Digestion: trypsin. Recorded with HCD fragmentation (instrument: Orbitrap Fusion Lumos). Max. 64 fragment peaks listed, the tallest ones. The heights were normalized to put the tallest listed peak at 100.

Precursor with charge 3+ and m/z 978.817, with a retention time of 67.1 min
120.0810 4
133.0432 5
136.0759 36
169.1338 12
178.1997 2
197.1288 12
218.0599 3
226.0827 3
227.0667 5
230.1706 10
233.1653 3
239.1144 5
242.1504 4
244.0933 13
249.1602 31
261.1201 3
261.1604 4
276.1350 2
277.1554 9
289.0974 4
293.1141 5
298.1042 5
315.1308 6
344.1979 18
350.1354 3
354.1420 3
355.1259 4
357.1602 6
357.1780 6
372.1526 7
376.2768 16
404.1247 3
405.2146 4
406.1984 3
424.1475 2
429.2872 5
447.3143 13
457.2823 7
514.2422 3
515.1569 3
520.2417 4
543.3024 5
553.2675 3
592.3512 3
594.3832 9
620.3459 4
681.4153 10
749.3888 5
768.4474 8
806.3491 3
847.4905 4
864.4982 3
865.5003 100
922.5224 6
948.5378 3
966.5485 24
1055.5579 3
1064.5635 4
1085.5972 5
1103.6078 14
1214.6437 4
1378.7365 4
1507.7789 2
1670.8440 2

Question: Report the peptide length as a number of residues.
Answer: The peptide has 23 residues.

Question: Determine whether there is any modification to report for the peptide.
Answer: Yes, this peptide carries carbamidomethylation on C7 and a TMT 6/10/11-plex tag on K23.

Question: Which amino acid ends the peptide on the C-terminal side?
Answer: Lysine [K].

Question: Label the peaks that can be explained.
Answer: {"120.0810": "imm(F)", "133.0432": "imm(C(cam))", "136.0759": "imm(Y)", "169.1338": "int PV-CO", "197.1288": "int PV", "218.0599": "int GC[+57.0215]", "230.1706": "intact tag", "233.1653": "int FL-CO", "239.1144": "int HT", "242.1504": "int LQ", "244.0933": "int QD", "249.1602": "a2+", "261.1604": "int FL", "276.1350": "int FQ", "277.1554": "b2+", "289.0974": "int AGC[+57.0215]", "293.1141": "int YE", "315.1308": "int QDA", "344.1979": "int PVF", "357.1602": "int C[+57.0215]PV", "357.1780": "int LQD", "372.1526": "int QDAG", "376.2768": "y1+", "404.1247": "int DAGC[+57.0215]", "405.2146": "b3+", "406.1984": "int LYE", "447.3143": "y2+", "457.2823": "int PVFL", "514.2422": "int FQHT", "520.2417": "b4+", "543.3024": "y8-H2O++", "553.2675": "int FLYE", "594.3832": "y3+", "620.3459": "int PVFLY", "681.4153": "y4+", "749.3888": "int PVFLYE", "768.4474": "y5+", "847.4905": "y6-H2O+", "865.5003": "y6+", "948.5378": "y7-H2O+", "966.5485": "y7+", "1055.5579": "y16-NH3++", "1085.5972": "y8-H2O+", "1103.6078": "y8+", "1214.6437": "y9-NH3+", "1378.7365": "y10+", "1507.7789": "y11+", "1670.8440": "y12+"}

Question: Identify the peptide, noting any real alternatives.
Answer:
* YLQDAGC[+57.0215]PVFLYEFQHTPSSFAK[+229.1629] [99%]

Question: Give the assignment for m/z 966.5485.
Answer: m/z 966.5485 = y7+; the last 7 residues (TPSSFAK), charge 1+.

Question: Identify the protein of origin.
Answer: Carboxylesterase 3A (Ces3a, Q63880), residues 428 to 450.